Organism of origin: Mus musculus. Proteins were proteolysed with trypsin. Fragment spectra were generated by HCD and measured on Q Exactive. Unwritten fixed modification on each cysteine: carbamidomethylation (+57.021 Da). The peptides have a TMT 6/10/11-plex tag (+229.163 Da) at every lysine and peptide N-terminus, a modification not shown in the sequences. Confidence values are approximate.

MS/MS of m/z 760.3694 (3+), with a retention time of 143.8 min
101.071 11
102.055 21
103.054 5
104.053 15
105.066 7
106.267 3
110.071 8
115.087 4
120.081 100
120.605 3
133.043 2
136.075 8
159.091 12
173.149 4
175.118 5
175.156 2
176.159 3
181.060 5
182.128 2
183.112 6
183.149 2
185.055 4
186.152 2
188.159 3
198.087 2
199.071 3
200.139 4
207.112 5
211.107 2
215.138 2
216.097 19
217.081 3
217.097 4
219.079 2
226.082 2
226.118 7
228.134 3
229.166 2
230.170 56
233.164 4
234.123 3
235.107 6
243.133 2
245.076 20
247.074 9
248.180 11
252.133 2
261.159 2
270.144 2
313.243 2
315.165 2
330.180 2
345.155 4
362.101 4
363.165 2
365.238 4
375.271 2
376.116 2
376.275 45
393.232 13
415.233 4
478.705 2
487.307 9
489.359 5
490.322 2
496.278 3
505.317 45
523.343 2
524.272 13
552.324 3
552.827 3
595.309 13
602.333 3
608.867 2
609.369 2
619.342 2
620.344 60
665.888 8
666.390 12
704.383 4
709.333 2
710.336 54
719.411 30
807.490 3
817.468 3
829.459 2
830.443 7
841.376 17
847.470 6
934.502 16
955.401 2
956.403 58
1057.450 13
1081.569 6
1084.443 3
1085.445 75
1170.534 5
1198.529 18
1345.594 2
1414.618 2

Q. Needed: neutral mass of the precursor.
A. 2278.086 Da, obtained as 3 × (m/z − 1.00728).

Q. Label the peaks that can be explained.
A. 376.275 is y1 +K; 505.317 is y2 +E; 620.344 is y3 +D; 719.411 is y4 +V; 847.470 is y5 +Q; 934.502 is y6 +S; 1081.569 is y7 +F; 393.232 is b1 +Y; 524.272 is b2 +M; 595.309 is b3 +A; 710.336 is b4 +D; 841.376 is b5 +M; 956.403 is b6 +D; 1085.445 is b7 +E; 1198.529 is b8 +L; 1345.594 is b9 +F; 487.307 is y2-H2O; 602.333 is y3-H2O; 829.459 is y5-H2O; 830.443 is y5-NH3; 415.233 is y5-H2O²⁺; 1414.618 is b10-H2O; 365.238 is a1; 496.278 is a2; 1057.450 is a7; 1170.534 is a8; 198.087 is internal SQ-H2O; 200.139 is internal QV-CO; 207.112 is internal FS-CO; 215.138 is internal EL-CO; 216.097 is internal SQ; 217.081 is internal DE-CO; 217.097 is internal FS-H2O; 219.079 is internal DM-CO; 228.134 is internal QV; 233.164 is internal LF-CO; 235.107 is internal FS; 243.133 is internal EL; 245.076 is internal DE; 247.074 is internal DM; 261.159 is internal LF; 315.165 is internal SQV; 345.155 is internal FSQ-H2O; 362.101 is internal DMD; 363.165 is internal FSQ; 376.116 is internal MDE; 101.071 is Imm-Q; 102.055 is Imm-E; 104.053 is Imm-M; 120.081 is Imm-F; 136.075 is Imm-Y; 230.170 is tag ion

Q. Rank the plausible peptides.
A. YMADMDELFSQVDEK, 0.99